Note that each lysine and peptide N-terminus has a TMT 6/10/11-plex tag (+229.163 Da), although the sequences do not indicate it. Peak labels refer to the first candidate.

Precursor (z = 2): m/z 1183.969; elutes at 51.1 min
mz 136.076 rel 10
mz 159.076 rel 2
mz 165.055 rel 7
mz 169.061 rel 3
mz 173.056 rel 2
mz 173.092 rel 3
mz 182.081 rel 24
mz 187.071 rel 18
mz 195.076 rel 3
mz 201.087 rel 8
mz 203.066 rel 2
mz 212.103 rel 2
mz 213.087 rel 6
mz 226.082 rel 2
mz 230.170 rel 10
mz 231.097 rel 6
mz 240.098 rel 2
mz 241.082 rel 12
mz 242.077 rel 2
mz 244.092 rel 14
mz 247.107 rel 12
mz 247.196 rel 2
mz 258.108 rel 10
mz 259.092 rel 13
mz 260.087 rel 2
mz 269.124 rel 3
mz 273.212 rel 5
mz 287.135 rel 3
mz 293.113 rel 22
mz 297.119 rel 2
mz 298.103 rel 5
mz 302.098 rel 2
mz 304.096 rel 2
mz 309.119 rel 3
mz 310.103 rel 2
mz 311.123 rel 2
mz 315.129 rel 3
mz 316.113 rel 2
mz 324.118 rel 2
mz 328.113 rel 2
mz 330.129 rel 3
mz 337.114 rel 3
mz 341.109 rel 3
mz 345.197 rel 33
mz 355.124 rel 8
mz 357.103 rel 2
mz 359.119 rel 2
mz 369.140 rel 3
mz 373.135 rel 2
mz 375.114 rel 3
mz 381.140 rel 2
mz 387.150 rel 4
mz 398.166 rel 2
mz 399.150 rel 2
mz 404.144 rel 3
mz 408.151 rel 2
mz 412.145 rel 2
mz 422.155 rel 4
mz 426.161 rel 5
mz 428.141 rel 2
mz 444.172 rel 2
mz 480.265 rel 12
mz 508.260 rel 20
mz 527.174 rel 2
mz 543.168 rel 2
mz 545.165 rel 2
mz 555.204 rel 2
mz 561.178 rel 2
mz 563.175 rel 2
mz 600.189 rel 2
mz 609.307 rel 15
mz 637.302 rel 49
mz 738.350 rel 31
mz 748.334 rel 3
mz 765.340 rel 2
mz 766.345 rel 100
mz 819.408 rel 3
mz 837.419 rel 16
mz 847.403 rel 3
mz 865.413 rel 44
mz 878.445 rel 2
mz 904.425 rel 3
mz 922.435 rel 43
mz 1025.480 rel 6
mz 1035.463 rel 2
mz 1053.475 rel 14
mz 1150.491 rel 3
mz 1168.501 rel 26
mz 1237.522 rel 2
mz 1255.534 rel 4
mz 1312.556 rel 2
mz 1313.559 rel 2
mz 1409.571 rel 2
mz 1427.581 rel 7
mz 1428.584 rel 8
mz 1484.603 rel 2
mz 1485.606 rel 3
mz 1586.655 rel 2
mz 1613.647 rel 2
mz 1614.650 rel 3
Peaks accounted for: immonium Y = 136.076; internal GE-CO = 159.076; internal GE-H2O = 169.061; internal GD = 173.056; internal AE-CO = 173.092; y1 = 182.081; internal GE = 187.071; internal AE = 201.087; internal DS = 203.066; internal GEG-H2O = 226.082; whole tag = 230.170; internal EE-CO = 231.097; internal EGA-H2O = 240.098; internal EE-H2O = 241.082; internal DSG-H2O = 242.077; internal GEG = 244.092; internal EGA = 258.108; internal EE = 259.092; internal DSG = 260.087; y2-H2O = 293.113; internal EGE-H2O = 298.103; internal DGE = 302.098; internal GMD = 304.096; y2 = 311.123; internal GEGA = 315.129; internal EGE = 316.113; internal AEE = 330.129; b1 = 345.197; internal GDGE = 359.119; internal GEGE = 373.135; internal DSGD = 375.114; internal EGAE = 387.150; y3-H2O = 422.155; a2 = 480.265; b2 = 508.260; a3 = 609.307; b3 = 637.302; a4 = 738.350; b4-H2O = 748.334; b4 = 766.345; a5 = 837.419; b5-H2O = 847.403; b5 = 865.413; b6-H2O = 904.425; b6 = 922.435; a7 = 1025.480; b7-H2O = 1035.463; b7 = 1053.475; b8-H2O = 1150.491; b8 = 1168.501; b9-H2O = 1237.522; b9 = 1255.534; b10 = 1312.556; b10+i = 1313.559; b11-H2O = 1409.571; b11 = 1427.581; b11+i = 1428.584; b12 = 1484.603; b12+i = 1485.606; b13 = 1613.647; b13+i = 1614.650
Hits:
* DYEEVGMDSGDGEGEGAEEY - 0.99
Modifications: only the fixed ones
Calculated monoisotopic mass: 2365.9219 Da
Observed mass: 2365.923 Da
Order taken from the database: G14-E18

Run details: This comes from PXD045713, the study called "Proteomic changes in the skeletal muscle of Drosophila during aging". The sample analysed here came from Drosophila melanogaster. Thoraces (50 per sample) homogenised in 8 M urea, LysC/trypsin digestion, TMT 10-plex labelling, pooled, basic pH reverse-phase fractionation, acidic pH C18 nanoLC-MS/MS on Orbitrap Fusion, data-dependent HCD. The sample: run type: fraction series; strain: w1118; material: thorax (skeletal muscle), male; mixed conditions: age 1 week and 8 weeks; fraction: 8. The proteins underwent trypsin digestion. Run on Orbitrap Fusion, fragmented with HCD.